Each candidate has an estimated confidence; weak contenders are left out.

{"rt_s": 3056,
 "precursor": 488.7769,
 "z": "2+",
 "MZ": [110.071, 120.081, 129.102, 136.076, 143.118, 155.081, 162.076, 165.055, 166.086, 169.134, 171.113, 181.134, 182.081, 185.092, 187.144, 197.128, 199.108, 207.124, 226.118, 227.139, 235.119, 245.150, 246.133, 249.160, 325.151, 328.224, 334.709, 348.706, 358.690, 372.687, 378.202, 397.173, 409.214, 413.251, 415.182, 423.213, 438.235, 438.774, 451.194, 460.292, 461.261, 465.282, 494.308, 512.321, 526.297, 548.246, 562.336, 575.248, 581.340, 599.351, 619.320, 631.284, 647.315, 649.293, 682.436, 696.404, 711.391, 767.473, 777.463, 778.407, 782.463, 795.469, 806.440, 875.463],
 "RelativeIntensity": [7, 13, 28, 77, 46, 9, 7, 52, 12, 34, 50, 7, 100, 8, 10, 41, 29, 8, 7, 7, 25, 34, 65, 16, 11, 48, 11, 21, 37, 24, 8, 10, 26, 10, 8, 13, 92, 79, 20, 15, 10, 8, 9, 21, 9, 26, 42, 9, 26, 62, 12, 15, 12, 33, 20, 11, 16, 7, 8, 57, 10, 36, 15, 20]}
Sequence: GLNKVSPVY - near certain
PTMs: none
Chemical formula: C45H73N11O13
Calculated mass: 975.5389 Da
Mass error: +0.3 ppm
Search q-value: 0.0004
From protein: Ankyrin repeat and SOCS box protein 3 (ASB3, Q9Y575)
Residues: 277-285
Species: Homo sapiens
Precursor neutral mass: 975.539 Da
Ion assignments:
mz,ion
136.076,Y immonium
143.118,a(2)
171.113,b(2)
182.081,y(1)
348.706,b(7)^2+
378.202,y(3)
413.251,b(4)
494.308,b(5)-H2O
512.321,b(5)
581.340,b(6)-H2O
599.351,b(6)
696.404,b(7)
767.473,a(8)
777.463,b(8)-H2O
795.469,b(8)
806.440,y(7)
Apparently also in the isolation window: TPSEPHPVL (2+), giving b(2) 199.108, y(3) 328.224, b(4) 415.182, y(4) 465.282, y(5) 562.336, b(6) 649.293, y(7) 778.407, y(8) 875.463

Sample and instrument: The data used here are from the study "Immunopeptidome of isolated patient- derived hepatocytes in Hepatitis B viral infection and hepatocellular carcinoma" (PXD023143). Taxonomy: Homo sapiens. Conditions of this sample: extract: HLA-I bound peptides (immunoprecipitation). Was there a digestion step? No, the peptides were measured without protease treatment. MS instrument: Orbitrap Fusion Lumos | fragmentation: HCD.